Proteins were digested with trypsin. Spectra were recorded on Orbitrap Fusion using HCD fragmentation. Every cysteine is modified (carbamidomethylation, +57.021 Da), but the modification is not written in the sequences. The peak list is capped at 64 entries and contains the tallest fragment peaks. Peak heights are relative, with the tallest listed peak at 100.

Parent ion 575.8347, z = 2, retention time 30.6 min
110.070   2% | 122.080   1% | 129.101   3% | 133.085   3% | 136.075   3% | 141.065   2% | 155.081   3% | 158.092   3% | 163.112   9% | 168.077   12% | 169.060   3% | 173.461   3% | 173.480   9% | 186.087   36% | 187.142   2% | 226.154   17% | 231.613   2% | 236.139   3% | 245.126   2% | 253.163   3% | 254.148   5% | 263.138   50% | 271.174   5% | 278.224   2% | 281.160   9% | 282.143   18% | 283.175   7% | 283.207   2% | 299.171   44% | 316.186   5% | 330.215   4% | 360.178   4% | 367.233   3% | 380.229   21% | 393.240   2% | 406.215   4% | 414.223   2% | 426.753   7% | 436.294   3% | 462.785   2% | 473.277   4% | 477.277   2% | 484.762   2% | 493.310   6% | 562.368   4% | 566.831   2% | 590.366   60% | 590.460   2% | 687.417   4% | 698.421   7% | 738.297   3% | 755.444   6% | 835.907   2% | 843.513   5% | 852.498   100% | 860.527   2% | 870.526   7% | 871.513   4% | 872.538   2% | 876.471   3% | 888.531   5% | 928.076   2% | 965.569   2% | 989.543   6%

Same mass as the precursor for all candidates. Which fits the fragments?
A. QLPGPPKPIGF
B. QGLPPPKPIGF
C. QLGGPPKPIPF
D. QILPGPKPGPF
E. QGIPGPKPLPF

Choice E (QGIPGPKPLPF).

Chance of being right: 99%
Peaks accounted for: 155.081 is PG internal, 158.092 is a2, 168.077 is b2-H2O, 169.060 is b2-NH3, 186.087 is b2, 226.154 is PK internal, 245.126 is y2-H2O, 263.138 is y2, 271.174 is a3, 281.160 is b3-H2O, 282.143 is b3-NH3, 283.175 is GPK internal, 299.171 is b3, 380.229 is PGPK internal, 426.753 is y8^2+, 436.294 is PKPL internal, 473.277 is y4, 566.831 is precursor-H2O^2+, 590.366 is PGPKPL internal, 698.421 is y6, 755.444 is y7, 852.498 is y8, 870.526 is b9-H2O, 888.531 is b9